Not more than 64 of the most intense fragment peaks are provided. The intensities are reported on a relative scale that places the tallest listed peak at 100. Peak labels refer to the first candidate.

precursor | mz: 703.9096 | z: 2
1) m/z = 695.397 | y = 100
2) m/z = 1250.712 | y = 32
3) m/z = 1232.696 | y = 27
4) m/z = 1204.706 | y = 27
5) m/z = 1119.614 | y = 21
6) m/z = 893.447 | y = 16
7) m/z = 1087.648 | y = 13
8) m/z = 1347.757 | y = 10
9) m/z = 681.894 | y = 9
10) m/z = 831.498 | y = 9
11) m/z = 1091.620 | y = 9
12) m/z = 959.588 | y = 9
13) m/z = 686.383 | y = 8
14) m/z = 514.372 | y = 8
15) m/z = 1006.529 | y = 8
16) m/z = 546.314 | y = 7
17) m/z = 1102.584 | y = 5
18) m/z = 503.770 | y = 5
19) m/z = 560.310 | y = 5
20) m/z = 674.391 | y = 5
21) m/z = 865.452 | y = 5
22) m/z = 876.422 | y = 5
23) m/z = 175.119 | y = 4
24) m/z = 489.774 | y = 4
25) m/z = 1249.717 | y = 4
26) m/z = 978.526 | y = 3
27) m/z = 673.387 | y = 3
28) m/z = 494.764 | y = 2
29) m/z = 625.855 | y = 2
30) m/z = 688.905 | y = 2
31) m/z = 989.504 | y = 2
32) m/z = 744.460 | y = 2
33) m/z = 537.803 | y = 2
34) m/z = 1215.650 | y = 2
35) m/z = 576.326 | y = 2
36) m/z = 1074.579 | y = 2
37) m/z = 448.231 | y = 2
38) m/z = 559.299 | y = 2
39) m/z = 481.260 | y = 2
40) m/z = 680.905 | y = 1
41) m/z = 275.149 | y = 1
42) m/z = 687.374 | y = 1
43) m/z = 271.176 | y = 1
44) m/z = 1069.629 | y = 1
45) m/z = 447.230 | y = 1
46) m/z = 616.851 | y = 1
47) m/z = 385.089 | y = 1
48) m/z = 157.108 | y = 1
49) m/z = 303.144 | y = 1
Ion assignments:
157.108,y1-H2O+
175.119,y1+
271.176,y2-NH3+
303.144,b2-NH3+
447.230,b7++
448.231,b3+
494.764,b8-H2O++
503.770,b8++
514.372,y4+
559.299,b4-NH3+
560.310,b9++
576.326,b4+
616.851,b10++
625.855,y10++
695.397,p-NH3++
744.460,y6+
831.498,y7+
865.452,a7+
876.422,b7-NH3+
893.447,b7+
959.588,y8+
989.504,b8-NH3+
1006.529,b8+
1069.629,y9-H2O+
1087.648,y9+
1091.620,a9+
1102.584,b9-NH3+
1119.614,b9+
1204.706,a10+
1232.696,b10+
1250.712,y10+
Proposed peptide: RYQKSTELLIR
Reliability: almost certain, 99%
Modifications: none; Molecular formula: C62H107N19O18; Mass error: +0.4 ppm; Bond coverage: 9 of 10; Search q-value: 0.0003; Residues the ladder does not order: T6-E7

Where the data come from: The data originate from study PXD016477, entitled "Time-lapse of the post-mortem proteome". This sample is of Mus musculus origin. Sample conditions: strain: CBB6F1; material: mandible (dentary); genotype: wild type; treatment: post-mortem at 21 °C; time: 24 h post-mortem. Protease for the digest: trypsin. The instrument in this experiment was Q Exactive.